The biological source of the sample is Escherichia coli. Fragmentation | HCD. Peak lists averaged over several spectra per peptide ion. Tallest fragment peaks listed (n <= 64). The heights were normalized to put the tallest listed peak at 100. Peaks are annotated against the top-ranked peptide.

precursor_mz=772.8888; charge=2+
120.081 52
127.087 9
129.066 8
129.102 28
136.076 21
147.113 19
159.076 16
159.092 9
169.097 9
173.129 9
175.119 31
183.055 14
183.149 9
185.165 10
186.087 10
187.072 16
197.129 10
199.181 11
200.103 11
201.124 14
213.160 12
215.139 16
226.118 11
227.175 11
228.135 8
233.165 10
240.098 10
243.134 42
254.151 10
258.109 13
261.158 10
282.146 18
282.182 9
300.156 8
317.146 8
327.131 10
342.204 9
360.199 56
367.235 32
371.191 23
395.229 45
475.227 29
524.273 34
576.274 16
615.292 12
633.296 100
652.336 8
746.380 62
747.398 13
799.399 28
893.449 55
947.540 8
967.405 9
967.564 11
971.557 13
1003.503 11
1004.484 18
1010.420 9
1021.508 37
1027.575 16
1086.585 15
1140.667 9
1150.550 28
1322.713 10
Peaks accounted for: immonium F 120.081, internal GT 159.076, y_1 175.119, internal VL-CO 185.165, internal GQ 186.087, internal VL 213.160, internal LE-CO 215.139, internal FL-CO 233.165, internal EQ-H2O 240.098, internal LE 243.134, a_3 254.151, internal EQ 258.109, internal FL 261.158, b_3 282.146, internal VLE 342.204, y_3 360.199, a_4 367.235, internal LEQ 371.191, b_4 395.229, y_4 475.227, b_5 524.273, y_5 576.274, y_6-H2O 615.292, y_6 633.296, b_6 652.336, y_7 746.380, b_7 799.399, y_8 893.449, y_9-H2O 1003.503, y_9-NH3 1004.484, y_9 1021.508, y_10 1150.550
Likeliest peptide: Q[Gln->pyro-Glu]AVLEQFLGTN[Deamidated]GQR
Match confidence: 0.99
Formula: C67H105N19O23; Monoisotopic mass: 1543.7631 Da; Explained intensity: 70%; Protein: Pantothenate kinase (coaA, P0A6I3); Species: Escherichia coli